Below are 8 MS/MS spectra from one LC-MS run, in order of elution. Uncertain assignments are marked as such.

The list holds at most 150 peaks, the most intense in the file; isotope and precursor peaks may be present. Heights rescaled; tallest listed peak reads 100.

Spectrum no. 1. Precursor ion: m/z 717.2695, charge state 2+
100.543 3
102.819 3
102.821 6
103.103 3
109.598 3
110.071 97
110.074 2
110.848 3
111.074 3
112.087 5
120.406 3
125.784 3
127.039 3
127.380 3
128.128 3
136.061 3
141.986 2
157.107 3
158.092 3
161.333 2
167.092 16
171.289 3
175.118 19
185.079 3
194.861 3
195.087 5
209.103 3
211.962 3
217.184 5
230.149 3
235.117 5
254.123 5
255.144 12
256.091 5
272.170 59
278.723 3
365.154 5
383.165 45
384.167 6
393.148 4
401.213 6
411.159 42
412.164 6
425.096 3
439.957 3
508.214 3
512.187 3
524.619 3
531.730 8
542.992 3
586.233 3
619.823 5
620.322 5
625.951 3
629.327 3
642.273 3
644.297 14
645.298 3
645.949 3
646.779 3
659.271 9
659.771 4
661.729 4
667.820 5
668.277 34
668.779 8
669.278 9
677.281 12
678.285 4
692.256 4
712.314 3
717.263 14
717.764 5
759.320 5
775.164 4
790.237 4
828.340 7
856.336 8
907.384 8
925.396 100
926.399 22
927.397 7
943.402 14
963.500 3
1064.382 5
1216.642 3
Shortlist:
1) [+42.0106]-SSGHPS[+79.9663]DNEEPR 0.99
Matched intensity: 75%
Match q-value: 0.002
Neutral mass: 1432.524 Da
Ions assigned: 110.071 H immonium, 111.074 H immonium M+1, 112.087 R-NH3 immonium, 128.128 reporter, 157.107 y1-H2O, 158.092 y1-NH3, 167.092 int(GH-CO), 175.118 y1, 195.087 int(GH), 235.117 int(HP), 255.144 y2-NH3, 256.091 b3-H2O, 272.170 y2, 383.165 a4, 384.167 a4 M+1, 393.148 b4-H2O, 401.213 y3, 411.159 b4, 412.164 b4 M+1, 508.214 b5, 512.187 y8^2, 531.730 y9-H3PO4^2, 644.297 y5, 645.298 y5 M+1, 668.277 p-H3PO4^2, 668.779 p-H3PO4^2 M+1, 669.278 p-H3PO4^2 M+2, 692.256 b7-H3PO4, 717.263 p^2, 717.764 p^2 M+1, 759.320 y6, 790.237 b7, 828.340 y7-H3PO4, 925.396 y8-H3PO4, 926.399 y8-H3PO4 M+1, 927.397 y8-H3PO4 M+2, 1064.382 b10-H3PO4

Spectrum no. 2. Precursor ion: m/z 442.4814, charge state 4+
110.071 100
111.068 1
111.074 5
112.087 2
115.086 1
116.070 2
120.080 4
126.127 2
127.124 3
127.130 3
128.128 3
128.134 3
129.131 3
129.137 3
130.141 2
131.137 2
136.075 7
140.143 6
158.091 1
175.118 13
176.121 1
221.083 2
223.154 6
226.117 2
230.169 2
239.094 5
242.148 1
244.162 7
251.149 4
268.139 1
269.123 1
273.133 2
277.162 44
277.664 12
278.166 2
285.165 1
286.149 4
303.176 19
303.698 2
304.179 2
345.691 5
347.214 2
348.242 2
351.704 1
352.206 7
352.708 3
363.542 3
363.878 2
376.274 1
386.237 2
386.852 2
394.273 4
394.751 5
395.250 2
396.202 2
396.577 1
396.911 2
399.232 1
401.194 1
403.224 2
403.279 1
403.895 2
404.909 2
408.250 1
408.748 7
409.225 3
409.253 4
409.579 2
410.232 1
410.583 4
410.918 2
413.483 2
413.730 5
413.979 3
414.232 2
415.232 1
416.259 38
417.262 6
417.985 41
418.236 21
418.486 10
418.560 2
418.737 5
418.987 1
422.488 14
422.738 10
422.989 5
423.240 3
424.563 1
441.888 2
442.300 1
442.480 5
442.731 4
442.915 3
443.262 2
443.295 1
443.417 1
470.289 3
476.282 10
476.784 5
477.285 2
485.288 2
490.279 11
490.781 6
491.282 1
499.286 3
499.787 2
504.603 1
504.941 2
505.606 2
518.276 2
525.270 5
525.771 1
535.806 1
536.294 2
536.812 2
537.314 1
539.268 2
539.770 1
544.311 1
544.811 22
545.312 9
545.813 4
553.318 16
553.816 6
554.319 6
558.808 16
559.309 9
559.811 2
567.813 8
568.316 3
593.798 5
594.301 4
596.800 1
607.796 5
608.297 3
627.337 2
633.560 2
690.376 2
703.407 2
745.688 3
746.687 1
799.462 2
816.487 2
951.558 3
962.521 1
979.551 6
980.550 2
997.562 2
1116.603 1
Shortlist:
1) [+229.1629]-TRFS[+79.9663]LYHHIQR 0.99
Matched intensity: 67%
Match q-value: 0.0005
Neutral mass: 1765.896 Da
Ions assigned: 110.071 H immonium, 111.074 H immonium M+1, 112.087 R-NH3 immonium, 120.080 F immonium, 126.127 reporter, 127.124 reporter, 127.130 reporter, 128.128 reporter, 128.134 reporter, 129.131 reporter, 129.137 reporter, 130.141 reporter, 131.137 reporter, 136.075 Y immonium, 158.091 y1-NH3, 175.118 y1, 176.121 y1 M+1, 223.154 int(HI-CO), 230.169 whole tag, 242.148 int(IQ), 244.162 b2^2, 251.149 int(HI), 277.162 y4^2, 277.664 y4^2 M+1, 278.166 y4^2 M+2, 285.165 y2-H2O, 286.149 y2-NH3, 303.176 y2, 304.179 y2 M+1, 345.691 y5^2, 352.206 b4-H3PO4^2, 352.708 b4-H3PO4^2 M+1, 399.232 y3-NH3, 401.194 b4^2, 408.748 b5-H3PO4^2, 409.253 b5-H3PO4^2 M+1, 416.259 y3, 417.262 y3 M+1, 417.985 p-H3PO4^4, 418.236 p-H3PO4^4 M+1, 418.486 p-H3PO4^4 M+2, 418.737 p-H3PO4^4 M+3, 442.480 p^4, 442.731 p^4 M+1, 470.289 b2-NH3, 490.279 b6-H3PO4^2, 490.781 b6-H3PO4^2 M+1, 491.282 b6-H3PO4^2 M+2, 518.276 y8-H3PO4^2, 536.294 y4-NH3, 539.268 b6^2, 539.770 b6^2 M+1, 553.318 y4, 554.319 y4 M+1, 558.808 b7-H3PO4^2, 559.309 b7-H3PO4^2 M+1, 559.811 b7-H3PO4^2 M+2, 607.796 b7^2, 608.297 b7^2 M+1, 627.337 b8-H3PO4^2, 690.376 y5, 703.407 b4-H3PO4, 816.487 b5-H3PO4, 979.551 b6-H3PO4, 980.550 b6-H3PO4 M+1, 1116.603 b7-H3PO4

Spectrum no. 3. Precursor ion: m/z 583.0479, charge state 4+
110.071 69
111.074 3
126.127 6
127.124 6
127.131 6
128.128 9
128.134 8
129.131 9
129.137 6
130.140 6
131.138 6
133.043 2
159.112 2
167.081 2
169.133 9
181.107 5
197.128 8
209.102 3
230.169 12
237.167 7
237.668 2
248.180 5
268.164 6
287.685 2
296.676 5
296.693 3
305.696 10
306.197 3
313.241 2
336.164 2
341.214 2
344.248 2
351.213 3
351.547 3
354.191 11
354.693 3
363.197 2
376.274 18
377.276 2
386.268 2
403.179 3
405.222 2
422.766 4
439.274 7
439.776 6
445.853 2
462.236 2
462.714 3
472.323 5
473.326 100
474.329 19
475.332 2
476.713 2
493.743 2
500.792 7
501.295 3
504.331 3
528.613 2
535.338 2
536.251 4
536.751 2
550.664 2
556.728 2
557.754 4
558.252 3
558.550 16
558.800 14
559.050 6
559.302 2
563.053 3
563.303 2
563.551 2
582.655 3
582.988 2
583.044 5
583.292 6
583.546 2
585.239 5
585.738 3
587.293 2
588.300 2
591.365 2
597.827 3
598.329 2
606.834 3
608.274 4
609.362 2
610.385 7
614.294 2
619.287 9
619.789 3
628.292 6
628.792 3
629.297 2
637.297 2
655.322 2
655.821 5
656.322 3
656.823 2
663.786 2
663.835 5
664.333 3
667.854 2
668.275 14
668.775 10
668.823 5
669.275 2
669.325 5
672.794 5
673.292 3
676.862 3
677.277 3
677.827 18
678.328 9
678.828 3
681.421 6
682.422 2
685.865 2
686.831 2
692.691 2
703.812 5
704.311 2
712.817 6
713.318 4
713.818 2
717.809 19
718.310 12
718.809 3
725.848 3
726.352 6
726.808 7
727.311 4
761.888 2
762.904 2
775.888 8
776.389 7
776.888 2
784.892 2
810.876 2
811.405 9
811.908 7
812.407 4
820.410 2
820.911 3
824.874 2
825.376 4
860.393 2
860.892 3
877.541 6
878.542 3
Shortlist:
1) [+229.1629]-RHS[+79.9663]DFC[+57.0215]GPSVPVAHPK[+229.1629] 0.99
Matched intensity: 77%
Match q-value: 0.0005
Neutral mass: 2328.162 Da
Ions assigned: 110.071 H immonium, 111.074 H immonium M+1, 126.127 reporter, 127.124 reporter, 127.131 reporter, 128.128 reporter, 128.134 reporter, 129.131 reporter, 129.137 reporter, 130.140 reporter, 131.138 reporter, 133.043 C(cam) immonium, 169.133 int(VP-CO), 181.107 int(AH-CO), 197.128 int(VP), 209.102 int(AH), 230.169 whole tag, 237.167 y2^2, 237.668 y2^2 M+1, 268.164 int(PVA), 296.676 b3-H3PO4^2, 305.696 y3^2, 306.197 y3^2 M+1, 341.214 y4^2, 354.191 b4-H3PO4^2, 354.693 b4-H3PO4^2 M+1, 376.274 y1, 377.276 y1 M+1, 386.268 b1, 403.179 b4^2, 405.222 int(PVAH), 439.274 y6^2, 439.776 y6^2 M+1, 473.326 y2, 474.329 y2 M+1, 475.332 y2 M+2, 476.713 b5^2, 536.251 b7-H3PO4^2, 536.751 b7-H3PO4^2 M+1, 556.728 b6^2, 558.550 p-H3PO4^4, 558.800 p-H3PO4^4 M+1, 559.050 p-H3PO4^4 M+2, 559.302 p-H3PO4^4 M+3, 583.044 p^4, 583.292 p^4 M+1, 583.546 p^4 M+2, 585.239 b7^2, 585.738 b7^2 M+1, 609.362 y10^2, 610.385 y3, 628.292 b9-H3PO4^2, 628.792 b9-H3PO4^2 M+1, 629.297 b9-H3PO4^2 M+2, 668.275 b9-H2O^2, 668.775 b9-H2O^2 M+1, 669.275 b9-H2O^2 M+2, 677.277 b9^2, 677.827 b10-H3PO4^2, 678.328 b10-H3PO4^2 M+1, 678.828 b10-H3PO4^2 M+2, 681.421 y4, 682.422 y4 M+1, 717.809 b10-H2O^2, 718.310 b10-H2O^2 M+1, 718.809 b10-H2O^2 M+2, 726.352 b11-H3PO4^2, 726.808 b10^2, 727.311 b10^2 M+1, 762.904 y12^2, 775.888 b12-H3PO4^2, 776.389 b12-H3PO4^2 M+1, 776.888 b12-H3PO4^2 M+2, 811.405 b13-H3PO4^2, 811.908 b13-H3PO4^2 M+1, 812.407 b13-H3PO4^2 M+2, 824.874 b12^2, 825.376 b12^2 M+1, 860.393 b13^2, 860.892 b13^2 M+1, 877.541 y6, 878.542 y6 M+1

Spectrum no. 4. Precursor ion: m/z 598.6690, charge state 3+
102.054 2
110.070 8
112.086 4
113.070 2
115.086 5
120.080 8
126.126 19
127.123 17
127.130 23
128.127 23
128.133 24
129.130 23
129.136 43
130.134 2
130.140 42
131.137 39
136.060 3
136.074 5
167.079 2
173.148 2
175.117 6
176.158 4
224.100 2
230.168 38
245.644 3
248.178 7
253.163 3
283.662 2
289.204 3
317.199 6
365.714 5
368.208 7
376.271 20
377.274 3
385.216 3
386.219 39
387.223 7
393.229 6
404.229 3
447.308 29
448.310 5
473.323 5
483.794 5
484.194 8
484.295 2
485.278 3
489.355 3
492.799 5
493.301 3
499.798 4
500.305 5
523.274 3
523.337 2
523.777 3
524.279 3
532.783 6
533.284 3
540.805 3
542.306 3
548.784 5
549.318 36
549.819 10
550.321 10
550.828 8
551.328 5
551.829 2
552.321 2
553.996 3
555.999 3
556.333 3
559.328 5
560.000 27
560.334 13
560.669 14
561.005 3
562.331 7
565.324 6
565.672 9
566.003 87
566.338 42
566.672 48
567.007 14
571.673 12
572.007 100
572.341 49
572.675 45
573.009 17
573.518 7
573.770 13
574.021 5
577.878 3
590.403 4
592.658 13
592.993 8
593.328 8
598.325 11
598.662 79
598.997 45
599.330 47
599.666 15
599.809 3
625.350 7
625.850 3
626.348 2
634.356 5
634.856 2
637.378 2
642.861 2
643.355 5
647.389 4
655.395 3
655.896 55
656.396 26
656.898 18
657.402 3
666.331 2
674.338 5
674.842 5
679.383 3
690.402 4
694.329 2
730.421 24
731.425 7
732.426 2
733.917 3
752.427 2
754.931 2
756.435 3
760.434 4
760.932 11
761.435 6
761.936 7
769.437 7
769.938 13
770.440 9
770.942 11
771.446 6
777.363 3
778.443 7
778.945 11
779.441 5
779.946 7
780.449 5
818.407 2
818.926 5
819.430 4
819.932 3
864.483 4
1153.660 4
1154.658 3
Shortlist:
1) [+229.1629]-SS[+79.9663]PLTLRPADAK[+229.1629] 0.99
Matched intensity: 59%
Neutral mass: 1792.985 Da
Ions assigned: 112.086 R-NH3 immonium, 126.126 reporter, 127.123 reporter, 127.130 reporter, 128.127 reporter, 128.133 reporter, 129.130 reporter, 129.136 reporter, 130.134 reporter, 130.140 reporter, 131.137 reporter, 230.168 whole tag, 289.204 a1, 317.199 b1, 365.714 y5^2, 376.271 y1, 377.274 y1 M+1, 386.219 b2-H3PO4, 387.223 b2-H3PO4 M+1, 447.308 y2, 448.310 y2 M+1, 483.794 b7-H3PO4^2, 484.194 b2, 484.295 b7-H3PO4^2 M+1, 500.305 y7^2, 532.783 b7^2, 533.284 b7^2 M+1, 562.331 y3, 566.003 p-H3PO4^3, 566.338 p-H3PO4^3 M+1, 566.672 p-H3PO4^3 M+2, 567.007 p-H3PO4^3 M+3, 592.658 p-H2O^3, 592.993 p-H2O^3 M+1, 593.328 p-H2O^3 M+2, 598.662 p^3, 598.997 p^3 M+1, 599.330 p^3 M+2, 599.666 p^3 M+3, 625.350 b10-H3PO4^2, 625.850 b10-H3PO4^2 M+1, 626.348 b10-H3PO4^2 M+2, 647.389 y10-NH3^2, 655.896 y10^2, 656.396 y10^2 M+1, 656.898 y10^2 M+2, 657.402 y10^2 M+3, 666.331 a4, 674.338 b10^2, 674.842 b10^2 M+1, 690.402 y11-H3PO4^2, 694.329 b4, 730.421 y5, 731.425 y5 M+1, 732.426 y5 M+2, 777.363 b5-H2O

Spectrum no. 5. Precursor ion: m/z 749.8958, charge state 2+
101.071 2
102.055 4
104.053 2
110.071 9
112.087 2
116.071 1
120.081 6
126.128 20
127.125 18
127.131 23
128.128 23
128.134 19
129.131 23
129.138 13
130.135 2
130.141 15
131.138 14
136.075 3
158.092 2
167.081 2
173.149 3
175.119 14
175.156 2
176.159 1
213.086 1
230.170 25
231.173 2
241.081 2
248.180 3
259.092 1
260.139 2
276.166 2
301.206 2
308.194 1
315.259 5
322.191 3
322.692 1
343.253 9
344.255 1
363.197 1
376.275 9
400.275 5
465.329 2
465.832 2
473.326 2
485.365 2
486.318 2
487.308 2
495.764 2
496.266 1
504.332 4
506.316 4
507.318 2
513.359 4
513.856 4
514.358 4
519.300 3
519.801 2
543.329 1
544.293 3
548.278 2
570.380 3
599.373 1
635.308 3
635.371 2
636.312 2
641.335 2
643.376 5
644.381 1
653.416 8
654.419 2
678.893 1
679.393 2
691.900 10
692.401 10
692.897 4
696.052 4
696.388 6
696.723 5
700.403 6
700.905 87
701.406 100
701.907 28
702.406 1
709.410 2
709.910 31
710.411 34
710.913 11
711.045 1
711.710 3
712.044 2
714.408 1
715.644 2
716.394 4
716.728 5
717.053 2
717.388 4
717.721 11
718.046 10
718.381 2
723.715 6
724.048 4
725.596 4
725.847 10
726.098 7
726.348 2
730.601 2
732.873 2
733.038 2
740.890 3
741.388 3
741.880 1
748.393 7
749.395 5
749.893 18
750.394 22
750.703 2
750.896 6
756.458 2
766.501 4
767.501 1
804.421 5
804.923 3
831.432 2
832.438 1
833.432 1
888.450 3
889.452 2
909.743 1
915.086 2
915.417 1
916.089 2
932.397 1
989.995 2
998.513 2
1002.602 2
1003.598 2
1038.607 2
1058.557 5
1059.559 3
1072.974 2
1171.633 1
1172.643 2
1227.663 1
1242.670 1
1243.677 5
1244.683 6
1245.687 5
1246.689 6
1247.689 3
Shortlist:
1) [+229.1629]-LGLGT[+79.9663]ISANSTR 0.98
Matched intensity: 58%
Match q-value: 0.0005
Neutral mass: 1497.777 Da
Ions assigned: 112.087 R-NH3 immonium, 126.128 reporter, 127.125 reporter, 127.131 reporter, 128.128 reporter, 128.134 reporter, 129.131 reporter, 129.138 reporter, 130.135 reporter, 130.141 reporter, 131.138 reporter, 158.092 y1-NH3, 175.119 y1, 230.170 whole tag, 231.173 whole tag M+1, 276.166 y2, 315.259 a1, 343.253 b1, 344.255 b1 M+1, 363.197 y3, 400.275 b2, 485.365 a3, 513.359 b3, 548.278 y5, 570.380 b4, 635.308 y6, 636.312 y6 M+1, 653.416 b5-H3PO4, 654.419 b5-H3PO4 M+1, 700.905 p-H3PO4^2, 701.406 p-H3PO4^2 M+1, 701.907 p-H3PO4^2 M+2, 702.406 p-H3PO4^2 M+3, 740.890 p-H2O^2, 741.388 p-H2O^2 M+1, 749.893 p^2, 750.394 p^2 M+1, 750.896 p^2 M+2, 766.501 b6-H3PO4, 767.501 b6-H3PO4 M+1, 831.432 y8-H3PO4, 832.438 y8-H3PO4 M+1, 888.450 y9-H3PO4, 889.452 y9-H3PO4 M+1, 1038.607 b9-H3PO4, 1058.557 y11-H3PO4, 1059.559 y11-H3PO4 M+1

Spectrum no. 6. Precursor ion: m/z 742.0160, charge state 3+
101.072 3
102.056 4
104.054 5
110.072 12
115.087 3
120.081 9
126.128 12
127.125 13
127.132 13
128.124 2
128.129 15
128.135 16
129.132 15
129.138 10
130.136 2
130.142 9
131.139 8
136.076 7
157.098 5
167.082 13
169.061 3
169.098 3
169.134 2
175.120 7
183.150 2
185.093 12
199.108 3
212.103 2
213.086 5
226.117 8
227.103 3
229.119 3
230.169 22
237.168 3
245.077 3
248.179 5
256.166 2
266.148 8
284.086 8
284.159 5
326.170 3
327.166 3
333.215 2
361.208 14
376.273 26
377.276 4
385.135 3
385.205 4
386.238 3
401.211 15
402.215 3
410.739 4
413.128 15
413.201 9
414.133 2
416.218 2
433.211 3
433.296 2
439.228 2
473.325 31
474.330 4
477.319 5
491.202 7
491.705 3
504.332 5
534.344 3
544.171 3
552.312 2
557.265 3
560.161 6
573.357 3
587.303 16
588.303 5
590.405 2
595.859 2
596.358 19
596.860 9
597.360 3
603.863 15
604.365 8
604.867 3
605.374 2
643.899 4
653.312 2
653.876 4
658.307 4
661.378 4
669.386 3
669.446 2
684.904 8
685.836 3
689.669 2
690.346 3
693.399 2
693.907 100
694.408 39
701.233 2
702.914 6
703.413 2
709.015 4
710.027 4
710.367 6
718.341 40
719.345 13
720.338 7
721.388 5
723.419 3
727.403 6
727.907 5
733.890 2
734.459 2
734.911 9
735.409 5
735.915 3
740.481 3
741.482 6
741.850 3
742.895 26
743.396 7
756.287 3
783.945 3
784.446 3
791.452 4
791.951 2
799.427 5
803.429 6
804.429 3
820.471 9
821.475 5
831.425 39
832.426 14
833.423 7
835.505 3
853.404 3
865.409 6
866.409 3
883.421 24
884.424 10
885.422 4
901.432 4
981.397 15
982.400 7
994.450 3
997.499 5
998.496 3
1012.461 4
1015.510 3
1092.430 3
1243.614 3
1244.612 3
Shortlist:
1) [+229.1629]-MPEMLPSVEPQTSS[+79.9663]PER 0.80
2) [+229.1629]-MPEMLPSVEPQTS[+79.9663]SPER 0.15
The fragments leave the site open.
Neutral mass: 2223.026 Da
Ions assigned, taking the likeliest candidate: 104.054 M immonium, 126.128 reporter, 127.125 reporter, 127.132 reporter, 128.124 reporter, 128.129 reporter, 128.135 reporter, 129.132 reporter, 129.138 reporter, 130.136 reporter, 130.142 reporter, 131.139 reporter, 175.120 y1, 230.169 whole tag, 266.148 int(PSV-H2O), 284.159 int(PSV), 326.170 int(VEP), 327.166 int(PQT), 333.215 a1, 361.208 b1, 401.211 y3, 402.215 y3 M+1, 413.201 int(PSVE), 491.202 y8^2, 491.705 y8^2 M+1, 557.265 y5-H3PO4, 587.303 b3, 588.303 b3 M+1, 658.307 y6-H3PO4, 690.346 a4, 718.341 b4, 719.345 b4 M+1, 756.287 y6, 803.429 a5, 804.429 a5 M+1, 831.425 b5, 832.426 b5 M+1, 833.423 b5 M+2, 883.421 y8-H3PO4, 884.424 y8-H3PO4 M+1, 885.422 y8-H3PO4 M+2, 981.397 y8, 982.400 y8 M+1, 997.499 b7-H2O, 998.496 b7-H2O M+1, 1012.461 y9-H3PO4, 1015.510 b7, 1092.430 y9-H2O, 1243.614 b9, 1244.612 b9 M+1

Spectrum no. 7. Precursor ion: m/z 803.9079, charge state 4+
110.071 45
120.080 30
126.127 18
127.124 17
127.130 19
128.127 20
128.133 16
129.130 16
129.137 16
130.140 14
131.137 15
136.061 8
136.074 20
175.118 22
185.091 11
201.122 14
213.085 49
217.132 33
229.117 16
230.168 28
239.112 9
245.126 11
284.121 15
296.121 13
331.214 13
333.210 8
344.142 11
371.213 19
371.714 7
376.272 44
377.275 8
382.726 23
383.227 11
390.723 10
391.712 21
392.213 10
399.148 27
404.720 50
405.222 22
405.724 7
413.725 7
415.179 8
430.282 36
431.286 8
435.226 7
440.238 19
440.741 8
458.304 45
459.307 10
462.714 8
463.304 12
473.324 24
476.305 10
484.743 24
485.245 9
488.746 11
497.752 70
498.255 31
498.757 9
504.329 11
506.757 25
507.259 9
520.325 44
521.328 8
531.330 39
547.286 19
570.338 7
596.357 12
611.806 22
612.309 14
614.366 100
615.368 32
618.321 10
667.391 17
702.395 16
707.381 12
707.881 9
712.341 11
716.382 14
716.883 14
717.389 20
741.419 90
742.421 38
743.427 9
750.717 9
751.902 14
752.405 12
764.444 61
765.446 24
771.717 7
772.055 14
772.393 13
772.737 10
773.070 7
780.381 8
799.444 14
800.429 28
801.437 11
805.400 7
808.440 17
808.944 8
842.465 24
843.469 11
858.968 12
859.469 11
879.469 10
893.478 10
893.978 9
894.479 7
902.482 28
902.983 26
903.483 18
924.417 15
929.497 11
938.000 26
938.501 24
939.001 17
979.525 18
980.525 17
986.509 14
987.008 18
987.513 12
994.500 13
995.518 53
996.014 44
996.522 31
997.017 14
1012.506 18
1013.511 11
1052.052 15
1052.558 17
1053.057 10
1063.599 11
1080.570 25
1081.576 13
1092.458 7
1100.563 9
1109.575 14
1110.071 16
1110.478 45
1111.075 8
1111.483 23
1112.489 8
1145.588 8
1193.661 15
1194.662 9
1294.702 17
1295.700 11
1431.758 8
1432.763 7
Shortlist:
1) [+229.1629]-TVTT[+79.9663]PDADLDASTLAHTLTHTPADAVLR 0.99
Matched intensity: 62%
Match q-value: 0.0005
Neutral mass: 3211.602 Da
Ions assigned: 110.071 H immonium, 126.127 reporter, 127.124 reporter, 127.130 reporter, 128.127 reporter, 128.133 reporter, 129.130 reporter, 129.137 reporter, 130.140 reporter, 131.137 reporter, 175.118 y1, 185.091 int(PD-CO), 201.122 int(VT), 213.085 int(PD), 229.117 int(DL), 230.168 whole tag, 239.112 int(HT), 284.121 int(PDA), 331.214 b1, 344.142 int(DLD), 371.213 y7^2, 371.714 y7^2 M+1, 399.148 int(PDAD), 415.179 int(DADL), 430.282 b2, 431.286 b2 M+1, 458.304 y4, 459.307 y4 M+1, 531.330 b3, 614.366 b4-H3PO4, 615.368 b4-H3PO4 M+1, 707.381 y13-H2O^2, 707.881 y13-H2O^2 M+1, 712.341 b4, 716.382 y13^2, 716.883 y13^2 M+1, 717.389 y13^2 M+2, 741.419 y7, 742.421 y7 M+1, 743.427 y7 M+2, 751.902 y14^2, 752.405 y14^2 M+1, 799.444 y15-H2O^2, 808.440 y15^2, 808.944 y15^2 M+1, 842.465 y8, 843.469 y8 M+1, 858.968 y16^2, 859.469 y16^2 M+1, 893.478 y17-H2O^2, 893.978 y17-H2O^2 M+1, 894.479 y17-H2O^2 M+2, 902.482 y17^2, 902.983 y17^2 M+1, 903.483 y17^2 M+2, 924.417 b6, 938.000 y18^2, 938.501 y18^2 M+1, 939.001 y18^2 M+2, 979.525 y9, 980.525 y9 M+1, 986.509 y19-H2O^2, 987.008 y19-H2O^2 M+1, 987.513 y19-H2O^2 M+2, 995.518 y19^2, 996.014 y19^2 M+1, 996.522 y19^2 M+2, 997.017 y19^2 M+3, 1012.506 b8-H3PO4, 1013.511 b8-H3PO4 M+1, 1052.052 y20^2, 1052.558 y20^2 M+1, 1053.057 y20^2 M+2, 1080.570 y10, 1081.576 y10 M+1, 1100.563 y21-H2O^2, 1109.575 y21^2, 1110.071 y21^2 M+1, 1110.478 b8, 1111.483 b8 M+1, 1112.489 b8 M+2, 1193.661 y11, 1194.662 y11 M+1, 1294.702 y12, 1295.700 y12 M+1, 1431.758 y13, 1432.763 y13 M+1

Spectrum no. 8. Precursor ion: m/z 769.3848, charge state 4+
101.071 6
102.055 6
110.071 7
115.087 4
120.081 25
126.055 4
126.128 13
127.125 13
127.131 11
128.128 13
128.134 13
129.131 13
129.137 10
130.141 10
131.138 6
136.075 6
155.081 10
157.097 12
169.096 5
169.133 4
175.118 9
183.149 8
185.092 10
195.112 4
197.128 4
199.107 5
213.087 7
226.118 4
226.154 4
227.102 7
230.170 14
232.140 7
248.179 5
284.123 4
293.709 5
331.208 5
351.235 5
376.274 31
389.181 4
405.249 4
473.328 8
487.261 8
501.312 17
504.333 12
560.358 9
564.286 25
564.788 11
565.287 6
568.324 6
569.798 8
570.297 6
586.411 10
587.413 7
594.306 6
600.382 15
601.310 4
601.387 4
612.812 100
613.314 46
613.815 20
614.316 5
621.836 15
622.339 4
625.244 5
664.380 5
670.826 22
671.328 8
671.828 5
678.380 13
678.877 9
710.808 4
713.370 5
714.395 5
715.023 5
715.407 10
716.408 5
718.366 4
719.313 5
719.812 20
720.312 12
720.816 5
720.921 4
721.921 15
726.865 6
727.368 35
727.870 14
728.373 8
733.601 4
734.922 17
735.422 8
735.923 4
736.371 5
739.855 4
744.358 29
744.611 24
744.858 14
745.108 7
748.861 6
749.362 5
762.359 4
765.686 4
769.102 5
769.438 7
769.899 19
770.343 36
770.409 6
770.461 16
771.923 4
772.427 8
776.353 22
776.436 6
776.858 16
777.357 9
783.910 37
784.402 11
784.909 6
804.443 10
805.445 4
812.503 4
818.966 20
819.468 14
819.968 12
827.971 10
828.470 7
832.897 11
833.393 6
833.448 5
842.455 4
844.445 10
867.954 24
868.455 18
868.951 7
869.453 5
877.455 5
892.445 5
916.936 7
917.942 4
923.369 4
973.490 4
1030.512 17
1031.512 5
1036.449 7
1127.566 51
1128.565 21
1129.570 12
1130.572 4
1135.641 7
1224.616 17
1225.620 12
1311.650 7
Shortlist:
1) [+229.1629]-S[+79.9663]LS[+79.9663]K[+229.1629]SDSDLLVSPPGEEDVGLVGR 0.40
2) [+229.1629]-S[+79.9663]LSK[+229.1629]S[+79.9663]DSDLLVSPPGEEDVGLVGR 0.40
3) [+229.1629]-SLS[+79.9663]K[+229.1629]S[+79.9663]DSDLLVSPPGEEDVGLVGR 0.15
The fragments leave the site open.
Neutral mass: 3073.510 Da
Ions assigned, taking the likeliest candidate: 102.055 E immonium, 126.128 reporter, 127.125 reporter, 127.131 reporter, 128.128 reporter, 128.134 reporter, 129.131 reporter, 129.137 reporter, 130.141 reporter, 131.138 reporter, 155.081 int(PG), 157.097 int(VG), 175.118 y1, 185.092 int(SP), 195.112 int(PP), 230.170 whole tag, 232.140 y2, 284.123 int(PGE), 331.208 y3, 501.312 y5, 564.286 y11^2, 564.788 y11^2 M+1, 565.287 y11^2 M+2, 569.798 b6-H3PO4^2, 570.297 b6-H3PO4^2 M+1, 600.382 y6, 601.387 y6 M+1, 612.812 y12^2, 613.314 y12^2 M+1, 613.815 y12^2 M+2, 614.316 y12^2 M+3, 625.244 int(PPGEED), 670.826 b8-H3PO4^2, 671.328 b8-H3PO4^2 M+1, 671.828 b8-H3PO4^2 M+2, 710.808 b8-H2O^2, 715.407 y7, 716.408 y7 M+1, 719.812 b8^2, 720.312 b8^2 M+1, 720.816 b8^2 M+2, 727.368 b9-H3PO4^2, 727.870 b9-H3PO4^2 M+1, 728.373 b9-H3PO4^2 M+2, 776.353 b9^2, 776.858 b9^2 M+1, 777.357 b9^2 M+2, 783.910 b10-H3PO4^2, 832.897 b10^2, 833.393 b10^2 M+1, 833.448 b11-H3PO4^2, 844.445 y8, 867.954 y17-NH3^2, 868.455 y17-NH3^2 M+1, 868.951 y17-NH3^2 M+2, 869.453 y17-NH3^2 M+3, 916.936 b12-H2O^2, 973.490 y9, 1030.512 y10, 1031.512 y10 M+1, 1127.566 y11, 1128.565 y11 M+1, 1129.570 y11 M+2, 1130.572 y11 M+3, 1224.616 y12, 1225.620 y12 M+1, 1311.650 y13

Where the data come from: Source species: Danio rerio. The sample: material: liver; extract: IMAC phosphopeptide enrichment; tmt mix: wild type and elovl6 knockout livers. The peptides come from proteins digested with trypsin. Acquired on Q Exactive Plus with HCD.